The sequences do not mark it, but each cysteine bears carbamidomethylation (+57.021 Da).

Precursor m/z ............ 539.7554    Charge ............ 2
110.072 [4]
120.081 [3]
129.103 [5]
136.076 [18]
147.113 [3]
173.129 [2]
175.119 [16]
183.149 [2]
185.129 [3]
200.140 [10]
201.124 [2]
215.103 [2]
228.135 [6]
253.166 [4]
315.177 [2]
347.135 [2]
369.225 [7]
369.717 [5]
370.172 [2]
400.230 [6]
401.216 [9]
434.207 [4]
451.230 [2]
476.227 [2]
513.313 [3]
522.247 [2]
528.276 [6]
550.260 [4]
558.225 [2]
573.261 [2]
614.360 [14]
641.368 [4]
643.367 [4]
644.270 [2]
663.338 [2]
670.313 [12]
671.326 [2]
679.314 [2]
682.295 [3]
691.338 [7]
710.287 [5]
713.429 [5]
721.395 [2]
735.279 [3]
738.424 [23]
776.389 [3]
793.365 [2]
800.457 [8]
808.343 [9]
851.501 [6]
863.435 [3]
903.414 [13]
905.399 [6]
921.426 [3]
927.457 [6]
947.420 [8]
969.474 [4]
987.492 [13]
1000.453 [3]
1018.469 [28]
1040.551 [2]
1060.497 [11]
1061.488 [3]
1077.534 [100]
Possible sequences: none found

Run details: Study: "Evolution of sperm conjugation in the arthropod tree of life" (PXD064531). Recorded for this sample: organism: Cuerna striata; material: spermatostyles (pooled from several males); extract: SDS-PAGE gel slice, in-gel tryptic digest; fraction: gel slice 3. Digestion of the proteins employed trypsin. The experiment used Orbitrap Fusion Lumos as its mass spectrometer.